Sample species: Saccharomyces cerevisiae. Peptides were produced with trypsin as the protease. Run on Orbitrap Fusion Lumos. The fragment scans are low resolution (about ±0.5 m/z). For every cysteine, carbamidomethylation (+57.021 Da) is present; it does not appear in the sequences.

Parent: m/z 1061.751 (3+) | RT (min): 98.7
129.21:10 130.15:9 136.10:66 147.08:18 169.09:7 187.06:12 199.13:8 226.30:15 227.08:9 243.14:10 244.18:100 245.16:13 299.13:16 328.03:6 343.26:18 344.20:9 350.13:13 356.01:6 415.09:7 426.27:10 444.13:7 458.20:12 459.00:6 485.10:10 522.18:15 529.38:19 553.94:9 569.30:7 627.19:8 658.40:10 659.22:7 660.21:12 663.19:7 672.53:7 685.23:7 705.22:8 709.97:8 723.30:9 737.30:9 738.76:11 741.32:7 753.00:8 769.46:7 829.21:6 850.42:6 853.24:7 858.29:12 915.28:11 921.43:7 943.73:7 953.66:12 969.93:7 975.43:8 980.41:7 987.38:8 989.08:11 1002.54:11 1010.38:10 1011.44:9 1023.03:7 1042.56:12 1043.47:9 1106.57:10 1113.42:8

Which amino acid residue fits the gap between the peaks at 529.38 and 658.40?
Observed 129.02, residue mass 129.04, matched to glutamate (E).

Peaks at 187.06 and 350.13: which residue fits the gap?
The step is 163.07; tyrosine (Y) has residue mass 163.06 and matches it.

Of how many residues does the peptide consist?
Length: 27 residues.

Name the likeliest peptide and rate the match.
GEYYNQDNNDGLEEDES(+79.97)ESEQEADVPK
Probability correct: 85%
Could also be: GEYYNQDNNDGLEEDESES(+79.97)EQEADVPK, probability 15%
Positional isomers that this scan does not fully resolve.

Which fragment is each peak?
{"imm(Y)": 136.10, "y1+": 147.08, "b2-H2O+": 169.09, "b2+": 187.06, "y2+": 244.18, "y3+": 343.26, "b3+": 350.13, "y4+ or y8++": 458.20, "y5+": 529.38, "b5+": 627.19, "y6+": 658.40, "b6-H2O+": 737.30, "y7-NH3+": 769.46, "b7-NH3+": 853.24, "y9+": 1002.54, "b18-H3PO4++": 1042.56}

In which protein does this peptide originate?
FK506-binding protein 4 (FPR4, Q06205), residues 64 to 90.

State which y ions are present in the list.
y1, y2, y3, y5, y6 and y9.